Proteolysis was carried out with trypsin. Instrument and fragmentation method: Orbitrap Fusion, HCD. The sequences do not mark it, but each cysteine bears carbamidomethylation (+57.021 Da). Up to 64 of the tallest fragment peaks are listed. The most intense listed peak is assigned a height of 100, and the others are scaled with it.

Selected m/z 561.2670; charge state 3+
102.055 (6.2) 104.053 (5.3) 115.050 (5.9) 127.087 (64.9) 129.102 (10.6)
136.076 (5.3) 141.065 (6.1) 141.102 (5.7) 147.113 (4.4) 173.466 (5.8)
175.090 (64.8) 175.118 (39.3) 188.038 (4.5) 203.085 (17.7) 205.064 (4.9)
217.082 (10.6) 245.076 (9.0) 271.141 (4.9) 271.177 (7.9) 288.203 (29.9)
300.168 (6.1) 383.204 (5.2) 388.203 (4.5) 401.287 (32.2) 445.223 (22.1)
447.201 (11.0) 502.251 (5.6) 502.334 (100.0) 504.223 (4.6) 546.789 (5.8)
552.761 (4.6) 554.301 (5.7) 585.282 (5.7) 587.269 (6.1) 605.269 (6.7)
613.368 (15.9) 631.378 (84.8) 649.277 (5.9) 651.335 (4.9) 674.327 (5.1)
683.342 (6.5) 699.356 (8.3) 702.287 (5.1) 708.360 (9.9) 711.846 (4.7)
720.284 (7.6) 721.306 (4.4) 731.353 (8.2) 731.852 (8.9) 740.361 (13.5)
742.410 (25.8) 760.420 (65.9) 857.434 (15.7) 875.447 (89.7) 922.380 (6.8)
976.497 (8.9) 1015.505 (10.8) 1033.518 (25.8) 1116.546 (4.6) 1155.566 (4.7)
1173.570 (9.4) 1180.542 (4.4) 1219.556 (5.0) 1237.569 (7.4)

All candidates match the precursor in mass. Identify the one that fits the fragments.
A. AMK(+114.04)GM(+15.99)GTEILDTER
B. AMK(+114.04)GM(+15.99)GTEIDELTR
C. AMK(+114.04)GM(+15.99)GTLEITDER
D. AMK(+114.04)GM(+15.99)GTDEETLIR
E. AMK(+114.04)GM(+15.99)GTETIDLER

Choose D, AMK(+114.04)GM(+15.99)GTDEETLIR.

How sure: firm
Peak annotations:
y1	175.118
y2	288.203
y3	401.287
y4	502.334
y5	631.378
y6	760.420
y7	875.447
y8	976.497
y9	1033.518
y10	1180.542
y11	1237.569
y12 2+	740.361
b2	203.085
b3	445.223
b4	502.251
b5	649.277
b8	922.380
y2-NH3	271.177
y5-H2O	613.368
y6-H2O	742.410
y7-H2O	857.434
y9-H2O	1015.505
y10-CH4SO	1116.546
y11-CH4SO	1173.570
y11-H2O	1219.556
y12-CH4SO 2+	708.360
y12-H2O 2+	731.353
y12-NH3 2+	731.852
b5-CH4SO	585.282
a2	175.090
int. GM(+15.99)	205.064
int. TD	217.082
int. DE	245.076
int. K(+114.04)G	300.168
int. K(+114.04)GM(+15.99)	447.201
int. K(+114.04)GM(+15.99)G	504.223
immonium E	102.055
immonium M	104.053